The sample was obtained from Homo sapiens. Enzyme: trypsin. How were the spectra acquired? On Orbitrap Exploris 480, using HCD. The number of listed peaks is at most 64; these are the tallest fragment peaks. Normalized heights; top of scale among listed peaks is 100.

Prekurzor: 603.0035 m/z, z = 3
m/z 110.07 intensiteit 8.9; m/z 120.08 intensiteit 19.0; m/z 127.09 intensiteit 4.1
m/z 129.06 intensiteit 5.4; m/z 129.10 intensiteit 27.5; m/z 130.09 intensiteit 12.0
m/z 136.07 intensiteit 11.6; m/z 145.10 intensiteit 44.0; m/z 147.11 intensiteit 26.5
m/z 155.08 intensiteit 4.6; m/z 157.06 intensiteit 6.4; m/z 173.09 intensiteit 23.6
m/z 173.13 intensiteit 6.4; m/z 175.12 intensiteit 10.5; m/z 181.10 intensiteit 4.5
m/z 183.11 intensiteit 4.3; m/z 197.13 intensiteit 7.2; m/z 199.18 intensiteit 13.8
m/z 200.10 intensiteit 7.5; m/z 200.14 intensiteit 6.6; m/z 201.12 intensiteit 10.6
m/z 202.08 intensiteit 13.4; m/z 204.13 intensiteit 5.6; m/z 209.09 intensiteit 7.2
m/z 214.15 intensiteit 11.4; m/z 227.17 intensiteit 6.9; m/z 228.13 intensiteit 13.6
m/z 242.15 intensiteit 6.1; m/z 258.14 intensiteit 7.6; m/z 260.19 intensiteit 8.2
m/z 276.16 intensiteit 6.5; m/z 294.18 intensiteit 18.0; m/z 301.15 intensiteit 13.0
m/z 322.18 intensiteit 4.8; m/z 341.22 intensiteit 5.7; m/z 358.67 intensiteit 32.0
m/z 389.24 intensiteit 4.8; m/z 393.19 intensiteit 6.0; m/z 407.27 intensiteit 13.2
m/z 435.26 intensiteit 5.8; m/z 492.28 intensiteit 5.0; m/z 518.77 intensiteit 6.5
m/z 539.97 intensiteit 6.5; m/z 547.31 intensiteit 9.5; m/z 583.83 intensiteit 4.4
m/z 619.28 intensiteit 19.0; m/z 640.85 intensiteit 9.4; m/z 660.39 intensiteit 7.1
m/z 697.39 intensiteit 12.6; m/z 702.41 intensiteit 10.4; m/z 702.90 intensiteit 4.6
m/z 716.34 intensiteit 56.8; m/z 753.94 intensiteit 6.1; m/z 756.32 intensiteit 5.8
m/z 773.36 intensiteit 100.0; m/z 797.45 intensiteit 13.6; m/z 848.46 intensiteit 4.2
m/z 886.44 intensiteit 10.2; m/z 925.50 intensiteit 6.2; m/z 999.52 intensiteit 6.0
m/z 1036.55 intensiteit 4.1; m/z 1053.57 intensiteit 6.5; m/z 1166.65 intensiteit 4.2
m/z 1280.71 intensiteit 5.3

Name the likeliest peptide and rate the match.
TAQILNLQQHLSALEK (0.99)

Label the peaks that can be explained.
145.10 [a2], 129.10 [y1-H2O], 147.11 [y1], 173.09 [b2], 797.45 [y7], 301.15 [b3], 697.39 [y12^2+], 130.09 [y1-NH3], 547.31 [y5], 640.85 [y11^2+], 110.07 [imm. H], 258.14 [y2-H2O], 660.39 [y6], 1053.57 [y9], 276.16 [y2], 518.77 [y9-NH3^2+], 925.50 [y8], 753.94 [y13^2+], 341.22 [internal-ILN], 1280.71 [y11], 389.24 [y3], 155.08 [b2-H2O], 583.83 [y10^2+], 1166.65 [y10], 1036.55 [y9-NH3]

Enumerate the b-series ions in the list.
b2 and b3.

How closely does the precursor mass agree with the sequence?
m/z (calc) = 603.0073; error = -6.2 ppm.

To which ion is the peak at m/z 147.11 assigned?
The peak at m/z 147.11 is assigned to y1, which represents the last residue (K), charge 1+.